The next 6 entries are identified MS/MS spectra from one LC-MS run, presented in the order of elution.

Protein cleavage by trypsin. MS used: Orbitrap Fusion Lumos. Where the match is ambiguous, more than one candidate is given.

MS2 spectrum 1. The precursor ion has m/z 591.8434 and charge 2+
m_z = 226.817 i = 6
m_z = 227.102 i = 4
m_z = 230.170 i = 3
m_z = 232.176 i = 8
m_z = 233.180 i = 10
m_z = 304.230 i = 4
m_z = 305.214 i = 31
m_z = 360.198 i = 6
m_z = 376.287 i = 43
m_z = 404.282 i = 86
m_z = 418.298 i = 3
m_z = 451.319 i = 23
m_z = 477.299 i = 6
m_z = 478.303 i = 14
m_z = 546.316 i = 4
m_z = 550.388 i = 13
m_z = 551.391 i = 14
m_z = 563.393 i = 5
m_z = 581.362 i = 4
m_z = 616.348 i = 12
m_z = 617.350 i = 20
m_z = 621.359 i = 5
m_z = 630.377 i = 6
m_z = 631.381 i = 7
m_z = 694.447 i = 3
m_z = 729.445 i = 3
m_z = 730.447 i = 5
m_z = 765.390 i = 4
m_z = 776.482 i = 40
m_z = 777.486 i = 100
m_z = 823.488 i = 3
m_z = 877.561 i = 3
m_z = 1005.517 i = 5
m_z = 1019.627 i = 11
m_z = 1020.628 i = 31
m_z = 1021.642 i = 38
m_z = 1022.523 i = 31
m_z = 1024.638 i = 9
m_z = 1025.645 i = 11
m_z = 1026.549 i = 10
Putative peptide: [TMTpro]-IYLEQGR - 85%
Cleavages seen: 4 of 6
Observed mass: 1181.672 Da
Identified fragments:
305.214	whole tag
360.198	y3
418.298	b1
581.362	b2
694.447	b3
765.390	y6
823.488	b4

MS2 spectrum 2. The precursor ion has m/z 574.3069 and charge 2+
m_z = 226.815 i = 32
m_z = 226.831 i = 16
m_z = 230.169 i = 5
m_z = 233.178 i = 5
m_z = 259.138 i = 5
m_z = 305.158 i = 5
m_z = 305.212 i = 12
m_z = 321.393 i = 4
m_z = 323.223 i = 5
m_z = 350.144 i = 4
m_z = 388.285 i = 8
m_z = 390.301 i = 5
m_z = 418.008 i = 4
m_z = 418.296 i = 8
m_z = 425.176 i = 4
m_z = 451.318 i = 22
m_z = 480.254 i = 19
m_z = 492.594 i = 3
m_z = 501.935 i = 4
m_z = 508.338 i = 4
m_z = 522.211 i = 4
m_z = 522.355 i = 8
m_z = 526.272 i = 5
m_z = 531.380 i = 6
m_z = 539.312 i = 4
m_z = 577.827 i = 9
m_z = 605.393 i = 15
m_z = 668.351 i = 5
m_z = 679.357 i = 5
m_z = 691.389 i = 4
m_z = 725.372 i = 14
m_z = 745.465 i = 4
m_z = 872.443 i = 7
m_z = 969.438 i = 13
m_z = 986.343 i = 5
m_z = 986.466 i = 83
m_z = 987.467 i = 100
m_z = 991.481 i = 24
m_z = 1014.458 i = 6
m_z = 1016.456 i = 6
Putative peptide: [TMTpro]-FSEGFTR - 90%
Cleavages seen: 4 of 6
Observed mass: 1146.599 Da
Identified fragments:
259.138	y2-17
305.212	whole tag
480.254	y4
539.312	b2
668.351	b3
725.372	b4
872.443	b5

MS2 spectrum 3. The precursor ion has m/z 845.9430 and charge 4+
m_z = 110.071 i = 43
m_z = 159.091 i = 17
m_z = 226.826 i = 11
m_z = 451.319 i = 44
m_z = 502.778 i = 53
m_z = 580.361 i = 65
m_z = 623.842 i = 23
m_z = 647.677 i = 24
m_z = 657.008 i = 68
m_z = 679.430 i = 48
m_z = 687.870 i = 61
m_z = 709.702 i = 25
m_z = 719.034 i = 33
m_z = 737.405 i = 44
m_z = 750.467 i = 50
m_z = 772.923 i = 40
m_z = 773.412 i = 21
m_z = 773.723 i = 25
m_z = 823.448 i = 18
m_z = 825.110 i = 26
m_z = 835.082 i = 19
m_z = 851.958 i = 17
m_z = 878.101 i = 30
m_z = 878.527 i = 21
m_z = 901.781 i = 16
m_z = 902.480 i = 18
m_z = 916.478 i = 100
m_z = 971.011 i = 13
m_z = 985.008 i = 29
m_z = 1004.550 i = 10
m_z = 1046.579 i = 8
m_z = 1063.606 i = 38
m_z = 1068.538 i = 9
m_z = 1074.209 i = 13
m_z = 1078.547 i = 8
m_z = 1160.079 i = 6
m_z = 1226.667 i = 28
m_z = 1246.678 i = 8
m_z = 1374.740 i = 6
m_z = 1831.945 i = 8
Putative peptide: [TMTpro]-MRPSLDIEQVATGEHWYGQQAVEK[TMTpro] - 99%
Cleavages seen: 16 of 23
Observed mass: 3379.743 Da
Identified fragments:
110.071	imm. H
159.091	imm. W
451.319	y1
502.778	b6^2
580.361	y2
623.842	b8^2
657.008	b15^3
679.430	y3
687.870	b9^2
719.034	b16^3
737.405	b10^2
750.467	y4
772.923	b11^2
823.448	b12^2
835.082	b19^3
851.958	b13^2
878.527	y5
916.478	b14^2
985.008	b15^2
1004.550	b6
1046.579	y7-17
1063.606	y7
1226.667	y8
1246.678	b8
1374.740	b9
1831.945	b14

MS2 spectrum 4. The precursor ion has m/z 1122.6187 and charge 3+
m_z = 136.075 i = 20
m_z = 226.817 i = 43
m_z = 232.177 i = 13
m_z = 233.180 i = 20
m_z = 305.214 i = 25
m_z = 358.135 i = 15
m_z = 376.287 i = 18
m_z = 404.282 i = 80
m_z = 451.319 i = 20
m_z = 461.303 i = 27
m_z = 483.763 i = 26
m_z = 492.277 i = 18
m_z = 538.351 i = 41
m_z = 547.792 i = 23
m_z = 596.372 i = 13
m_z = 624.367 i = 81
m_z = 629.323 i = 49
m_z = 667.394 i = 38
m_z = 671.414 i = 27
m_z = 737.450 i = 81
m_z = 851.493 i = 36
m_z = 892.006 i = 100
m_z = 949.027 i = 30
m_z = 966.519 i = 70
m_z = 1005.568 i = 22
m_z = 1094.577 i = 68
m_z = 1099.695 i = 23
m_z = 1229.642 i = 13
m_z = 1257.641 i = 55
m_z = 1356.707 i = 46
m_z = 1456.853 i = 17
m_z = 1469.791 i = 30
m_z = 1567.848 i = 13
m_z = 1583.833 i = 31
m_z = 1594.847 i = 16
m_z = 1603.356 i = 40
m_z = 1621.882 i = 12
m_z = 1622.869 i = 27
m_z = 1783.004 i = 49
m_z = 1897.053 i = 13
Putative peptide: [TMTpro]-VGYINDQYVLNPTQDELK[TMTpro]ESK[TMTpro] - 99%
Cleavages seen: 17 of 20
Observed mass: 3364.834 Da
Identified fragments:
136.075	imm. Y
305.214	whole tag
358.135	int(NDQ)
376.287	a1
404.282	b1
451.319	y1
461.303	b2
538.351	y2
596.372	a3
624.367	b3
667.394	y3
671.414	y6^2
737.450	b4
851.493	b5
892.006	y10^2
949.027	y11^2
966.519	b6
1005.568	y12^2
1094.577	b7
1099.695	y4
1229.642	a8
1257.641	b8
1356.707	b9
1456.853	y7
1469.791	b10
1583.833	b11
1783.004	y10
1897.053	y11

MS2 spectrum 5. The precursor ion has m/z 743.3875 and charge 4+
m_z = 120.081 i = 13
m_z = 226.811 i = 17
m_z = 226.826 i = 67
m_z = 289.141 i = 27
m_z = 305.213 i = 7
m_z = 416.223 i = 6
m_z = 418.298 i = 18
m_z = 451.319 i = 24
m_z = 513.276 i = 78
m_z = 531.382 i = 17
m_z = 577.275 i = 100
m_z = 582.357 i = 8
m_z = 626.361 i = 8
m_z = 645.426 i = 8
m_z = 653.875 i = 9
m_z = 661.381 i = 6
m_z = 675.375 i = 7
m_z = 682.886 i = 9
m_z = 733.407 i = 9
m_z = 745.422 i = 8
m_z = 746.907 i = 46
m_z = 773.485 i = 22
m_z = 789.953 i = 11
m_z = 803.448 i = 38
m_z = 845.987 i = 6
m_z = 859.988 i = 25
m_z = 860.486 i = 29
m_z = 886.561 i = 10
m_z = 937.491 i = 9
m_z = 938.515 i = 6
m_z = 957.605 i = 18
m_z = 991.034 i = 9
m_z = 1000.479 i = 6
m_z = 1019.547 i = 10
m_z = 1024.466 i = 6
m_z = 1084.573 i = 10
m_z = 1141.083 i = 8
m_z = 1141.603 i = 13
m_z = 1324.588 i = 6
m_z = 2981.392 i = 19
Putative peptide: [TMTpro]-LIGGQIAPDHGEILFDGENIPAM[Oxidation]SR - 99%
Cleavages seen: 14 of 24
Observed mass: 2969.521 Da
Identified fragments:
120.081	imm. F
289.141	y5^2
305.213	whole tag
416.223	y4-64
418.298	b1
513.276	y5-64
531.382	b2
577.275	y5
626.361	y6-64
645.426	b4
653.875	b10^2
746.907	b12^2
773.485	b5
803.448	b13^2
859.988	b14^2
860.486	b14^2 M+1
886.561	b6
957.605	b7
991.034	b16^2
1019.547	b17^2
1141.083	b19^2

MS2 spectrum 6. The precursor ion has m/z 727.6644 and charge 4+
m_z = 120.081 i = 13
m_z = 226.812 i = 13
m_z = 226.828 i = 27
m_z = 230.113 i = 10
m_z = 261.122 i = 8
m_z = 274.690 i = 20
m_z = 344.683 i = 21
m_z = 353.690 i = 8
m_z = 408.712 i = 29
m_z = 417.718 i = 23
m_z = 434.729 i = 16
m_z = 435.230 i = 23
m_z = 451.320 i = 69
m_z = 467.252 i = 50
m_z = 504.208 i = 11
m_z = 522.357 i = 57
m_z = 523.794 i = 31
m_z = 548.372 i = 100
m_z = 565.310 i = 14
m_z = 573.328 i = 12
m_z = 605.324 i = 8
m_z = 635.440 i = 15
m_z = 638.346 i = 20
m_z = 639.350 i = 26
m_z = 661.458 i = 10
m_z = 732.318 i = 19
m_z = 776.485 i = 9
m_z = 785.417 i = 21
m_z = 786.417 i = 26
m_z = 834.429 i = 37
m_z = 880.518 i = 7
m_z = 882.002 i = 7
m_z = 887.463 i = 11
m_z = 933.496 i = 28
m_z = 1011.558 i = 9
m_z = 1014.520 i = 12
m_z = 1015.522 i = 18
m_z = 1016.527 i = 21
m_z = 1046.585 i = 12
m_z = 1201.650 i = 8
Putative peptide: [TMTpro]-EGGGTQVLVLTGVPYENLDLPK[TMTpro] - 90%
Cleavages seen: 9 of 21
Observed mass: 2906.628 Da
Identified fragments:
274.690	y2^2
451.320	y1
504.208	int(PYEN)
548.372	y2
605.324	b4
639.350	y8-18^2
661.458	y3
732.318	int(PYENLD)
776.485	y4
834.429	b6
882.002	y13^2
933.496	b7
1046.585	b8
Probable second peptide in the scan: [TMTpro]-EGFFTQLATDELAK[TMTpro] (3+, m/z 726.74): y2 522.357, y3 635.440, b3 638.346, b4 785.417, b6 1014.520